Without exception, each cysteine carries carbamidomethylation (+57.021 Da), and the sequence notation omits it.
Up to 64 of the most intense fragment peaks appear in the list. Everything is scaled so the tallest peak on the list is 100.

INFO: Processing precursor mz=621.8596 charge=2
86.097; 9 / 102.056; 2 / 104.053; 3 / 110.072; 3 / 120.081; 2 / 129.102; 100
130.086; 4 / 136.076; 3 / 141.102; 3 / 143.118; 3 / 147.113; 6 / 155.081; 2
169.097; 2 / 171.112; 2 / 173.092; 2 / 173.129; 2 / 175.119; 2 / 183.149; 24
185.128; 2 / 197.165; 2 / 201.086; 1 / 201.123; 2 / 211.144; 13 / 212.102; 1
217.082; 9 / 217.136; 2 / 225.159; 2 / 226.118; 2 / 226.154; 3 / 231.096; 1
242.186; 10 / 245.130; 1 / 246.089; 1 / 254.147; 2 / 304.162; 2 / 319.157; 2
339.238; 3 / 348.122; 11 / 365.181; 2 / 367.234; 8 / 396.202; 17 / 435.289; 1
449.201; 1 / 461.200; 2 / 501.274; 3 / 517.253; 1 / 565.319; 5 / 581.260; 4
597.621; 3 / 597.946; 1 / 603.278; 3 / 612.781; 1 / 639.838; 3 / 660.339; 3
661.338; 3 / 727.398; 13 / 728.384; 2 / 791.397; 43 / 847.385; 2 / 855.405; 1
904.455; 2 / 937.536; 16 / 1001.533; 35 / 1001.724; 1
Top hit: IKPIPLSEM(+15.99)AK (99%)
Modified residues: oxidation on M9
Chemical formula: C56H99N13O16S
Monoisotopic mass: 1241.7053 Da
Error: -0.6 ppm
Precursor neutral mass: 1241.705 Da
Order taken from the database: P5-L6, S7-E8, M9-A10
Annotation:
mz,ion
129.102,y1-H2O
791.397,y7
1001.533,y9
396.202,y7²⁺
937.536,y9-CH4SO
727.398,y7-CH4SO
348.122,int(EM(+15.99)A)
242.186,b2
86.097,immonium L/I
147.113,y1
565.319,y10²⁺
130.086,y1-NH3
581.260,y5
501.274,y9²⁺
339.238,b3
104.053,immonium M
365.181,y3
201.123,y2-NH3
225.159,b2-NH3
102.056,immonium E

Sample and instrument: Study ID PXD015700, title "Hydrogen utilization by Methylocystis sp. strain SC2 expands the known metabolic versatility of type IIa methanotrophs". The analysed material came from Methylocystis hydrogenophila. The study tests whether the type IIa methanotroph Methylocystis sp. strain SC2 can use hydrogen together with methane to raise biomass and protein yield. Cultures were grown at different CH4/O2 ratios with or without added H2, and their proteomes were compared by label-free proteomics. The sample: strain: SC2; material: cells. Digestion protease: trypsin. Instrument used: Q Exactive.